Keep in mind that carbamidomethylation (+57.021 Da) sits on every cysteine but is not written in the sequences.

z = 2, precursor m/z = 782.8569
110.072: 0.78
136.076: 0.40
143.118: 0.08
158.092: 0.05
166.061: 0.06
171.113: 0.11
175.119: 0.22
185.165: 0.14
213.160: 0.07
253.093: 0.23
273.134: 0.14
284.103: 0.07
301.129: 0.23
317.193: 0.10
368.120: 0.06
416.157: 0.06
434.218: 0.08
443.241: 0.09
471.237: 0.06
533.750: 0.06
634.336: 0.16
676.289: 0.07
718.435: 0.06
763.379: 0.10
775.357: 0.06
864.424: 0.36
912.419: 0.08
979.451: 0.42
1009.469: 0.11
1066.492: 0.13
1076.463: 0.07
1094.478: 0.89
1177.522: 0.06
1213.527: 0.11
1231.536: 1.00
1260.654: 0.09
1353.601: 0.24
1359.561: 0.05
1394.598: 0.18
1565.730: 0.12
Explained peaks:
y1: 175.119
y3: 434.218
y5: 634.336
y6: 763.379
y7: 864.424
y8: 979.451
y9: 1094.478
y10: 1231.536
y11: 1394.598
b2: 171.113
b4: 471.237
y1-NH3: 158.092
y9-H2O: 1076.463
y10-H2O: 1213.527
a2: 143.118
a4: 443.241
internal HD: 253.093
internal YH-CO: 273.134
internal YH: 301.129
internal HDD: 368.120
internal YHD: 416.157
imm. H: 110.072
imm. Y: 136.076
Potential peptides:
1) VAYHDDTETVQMR, 99%
Molecular formula: C65H101N19O24S | Calculated monoisotopic mass: 1563.6988 Da | Precursor error: +0.3 ppm | Backbone bonds with an ion: 9 of 12 | Observed mass: 1563.699 Da

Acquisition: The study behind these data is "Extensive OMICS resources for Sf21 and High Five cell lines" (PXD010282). Organisms in this study: Spodoptera frugiperda and Trichoplusia ni. Recorded for this sample: strain: Sf21; material: cells; extract: tryptic peptides, high pH reversed-phase prefractionated; method: MaxQuant Andromeda peak list, HCD FTMS. Protease for the digest: trypsin. Charge deconvolution was applied to those fragments whose charge was readable.